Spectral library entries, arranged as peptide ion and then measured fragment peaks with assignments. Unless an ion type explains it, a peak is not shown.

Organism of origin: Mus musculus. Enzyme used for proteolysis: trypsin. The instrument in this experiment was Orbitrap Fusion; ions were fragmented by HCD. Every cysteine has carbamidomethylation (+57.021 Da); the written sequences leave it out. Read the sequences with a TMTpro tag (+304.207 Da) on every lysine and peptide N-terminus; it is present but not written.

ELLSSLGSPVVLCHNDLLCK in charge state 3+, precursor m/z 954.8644
<pre>
(110.072,284) [immonium H]
(305.216,280) [whole tag]
(434.259,330) [b1]
(451.324,999) [y1]
(547.340,245) [b2]
(611.357,505) [y2]
(724.435,389) [y3]
(747.458,237) [b4]
(834.493,340) [b5]
(948.842,197) [precursor-H2O(3+)]
(1013.540,258) [b16(2+)]
(1066.597,383) [y6]
(1091.638,639) [b8]
</pre>
Probability correct: 99%

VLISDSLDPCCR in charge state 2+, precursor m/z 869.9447
<pre>
(175.119,36) [y1]
(230.096,17) [internal PC-CO]
(258.091,30) [internal PC]
(305.215,40) [whole tag]
(318.123,29) [y2-NH3]
(326.171,11) [internal LDP]
(335.150,21) [y2]
(376.289,60) [a1]
(404.284,147) [b1]
(478.154,32) [y3-NH3]
(489.378,12) [a2]
(517.368,140) [b2]
(575.207,102) [y4-NH3]
(592.234,999) [y4]
(630.452,70) [b3]
(690.231,18) [y5-NH3]
(717.483,14) [b4]
(832.512,56) [b5]
(890.352,15) [y7-NH3]
(907.376,102) [y7]
(919.542,36) [b6]
(1109.433,47) [y9]
(1129.653,20) [b8-H2O]
(1147.655,191) [b8]
(1222.523,42) [y10]
(1335.601,56) [y11]
</pre>
Probability correct: 99%

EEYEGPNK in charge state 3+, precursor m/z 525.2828
<pre>
(102.055,175) [immonium E]
(136.076,797) [immonium Y]
(305.216,403) [whole tag]
(323.200,241) [y3-NH3(2+)]
(331.713,359) [y3(2+)]
(351.710,110) [y4-NH3(2+)]
(434.258,307) [b1]
(451.322,902) [y1]
(548.336,185) [y2-NH3]
(563.302,999) [b2]
(565.364,616) [y2]
(662.420,226) [y3]
(698.373,179) [a3]
(708.353,174) [b3-H2O]
(719.443,193) [y4]
(726.366,465) [b3]
(855.412,243) [b4]
(894.419,190) [b5-H2O]
(912.432,284) [b5]
</pre>
Probability correct: 99%